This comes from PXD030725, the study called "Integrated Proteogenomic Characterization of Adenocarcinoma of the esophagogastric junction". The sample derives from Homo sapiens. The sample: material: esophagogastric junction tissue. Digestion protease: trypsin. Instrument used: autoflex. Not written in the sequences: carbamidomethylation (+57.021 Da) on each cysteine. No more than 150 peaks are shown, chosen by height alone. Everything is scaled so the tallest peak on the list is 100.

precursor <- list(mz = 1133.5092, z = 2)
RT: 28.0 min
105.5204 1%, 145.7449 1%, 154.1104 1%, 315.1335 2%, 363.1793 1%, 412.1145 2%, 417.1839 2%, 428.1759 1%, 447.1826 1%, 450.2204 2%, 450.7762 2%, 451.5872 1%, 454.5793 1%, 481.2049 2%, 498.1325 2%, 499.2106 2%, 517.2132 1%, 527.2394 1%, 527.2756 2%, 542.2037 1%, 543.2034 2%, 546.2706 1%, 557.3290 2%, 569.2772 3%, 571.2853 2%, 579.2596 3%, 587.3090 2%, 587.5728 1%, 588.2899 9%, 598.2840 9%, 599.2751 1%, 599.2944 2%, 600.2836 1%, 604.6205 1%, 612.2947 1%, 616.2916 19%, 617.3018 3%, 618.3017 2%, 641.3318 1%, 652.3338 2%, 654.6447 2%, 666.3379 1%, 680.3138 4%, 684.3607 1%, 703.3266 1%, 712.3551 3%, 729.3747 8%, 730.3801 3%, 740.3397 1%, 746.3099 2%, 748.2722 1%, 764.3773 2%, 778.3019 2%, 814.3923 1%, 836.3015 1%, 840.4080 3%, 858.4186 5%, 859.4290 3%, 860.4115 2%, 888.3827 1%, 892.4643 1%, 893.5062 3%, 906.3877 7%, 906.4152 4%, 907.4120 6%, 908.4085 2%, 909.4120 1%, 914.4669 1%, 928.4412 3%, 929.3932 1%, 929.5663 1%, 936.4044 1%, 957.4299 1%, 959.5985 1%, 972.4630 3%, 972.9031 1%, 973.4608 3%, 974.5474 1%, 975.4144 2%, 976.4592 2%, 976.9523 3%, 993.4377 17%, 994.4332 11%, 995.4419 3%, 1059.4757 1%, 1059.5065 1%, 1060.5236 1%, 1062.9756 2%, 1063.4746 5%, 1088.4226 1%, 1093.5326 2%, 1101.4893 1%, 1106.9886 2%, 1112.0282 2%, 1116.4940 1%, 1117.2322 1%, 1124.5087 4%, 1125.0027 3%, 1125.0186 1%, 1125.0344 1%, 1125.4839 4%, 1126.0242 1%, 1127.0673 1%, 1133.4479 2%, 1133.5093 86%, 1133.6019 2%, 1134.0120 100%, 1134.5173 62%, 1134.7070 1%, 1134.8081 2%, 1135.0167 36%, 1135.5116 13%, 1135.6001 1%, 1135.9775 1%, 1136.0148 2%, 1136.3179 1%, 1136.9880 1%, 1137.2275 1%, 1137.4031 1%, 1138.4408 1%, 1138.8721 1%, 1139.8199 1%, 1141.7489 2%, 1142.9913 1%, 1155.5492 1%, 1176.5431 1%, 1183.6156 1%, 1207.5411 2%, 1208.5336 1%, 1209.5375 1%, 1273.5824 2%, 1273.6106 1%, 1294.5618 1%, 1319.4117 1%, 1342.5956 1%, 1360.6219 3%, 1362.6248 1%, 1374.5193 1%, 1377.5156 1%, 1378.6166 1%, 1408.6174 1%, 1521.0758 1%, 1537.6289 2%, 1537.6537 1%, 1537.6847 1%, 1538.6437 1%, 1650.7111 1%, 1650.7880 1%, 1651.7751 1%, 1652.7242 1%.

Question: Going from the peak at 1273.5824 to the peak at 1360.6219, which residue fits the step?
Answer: A difference of 87.0395 is observed; it matches serine (S), residue mass 87.0320.

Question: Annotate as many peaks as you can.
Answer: 450.2204: y4, 579.2596: y5 +E, 680.3138: y6 +T, 906.4152: y8 +PE, 993.4377: y9 +S, 1207.5411: y11 +DV, 1294.5618: y12 +S, 1408.6174: y13 +N, 1537.6289: y14 +E, 1650.7111: y15 +I, 976.4592: y18^2 +TTV, 315.1335: b4, 616.2916: b7 +TTV, 729.3747: b8 +I, 858.4186: b9 +E, 972.4630: b10 +N, 1059.5065: b11 +S, 1273.5824: b13 +DV, 1360.6219: b14 +S, 888.3827: y8-18, 975.4144: y9-18, 499.2106: b6-18, 598.2840: b7-18, 840.4080: b9-18, 1342.5956: b14-18, 1124.5087: precursor-18^2, 1133.5093: precursor^2, 730.3801: b8 M+1, 859.4290: b9 M+1, 973.4608: b10 M+1, 976.9523: y18^2 M+1, 994.4332: y9 M+1, 995.4419: y9 M+2, 1125.0027: precursor-18^2 M+1, 1125.0186: precursor-18^2 M+1, 1134.0120: precursor^2 M+1, 1134.5173: precursor^2 M+2, 1135.0167: precursor^2 M+3, 1538.6437: y14 M+1

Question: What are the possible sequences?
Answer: AAGDTTVIENSDVSPETESSEK (prob. 99%)

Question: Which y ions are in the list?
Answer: y4, y5, y6, y8, y9, y11, y12, y13, y14, y15 and y18.

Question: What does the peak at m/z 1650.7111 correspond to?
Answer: Peak m/z 1650.7111 -> y15: the last 15 residues (IENSDVSPETESSEK), charge 1+.

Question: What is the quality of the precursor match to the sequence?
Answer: theoretical_mz=1133.5139; error=-4.1 ppm.

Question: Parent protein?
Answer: Kinectin (KTN1, Q86UP2), residues 1300 to 1321.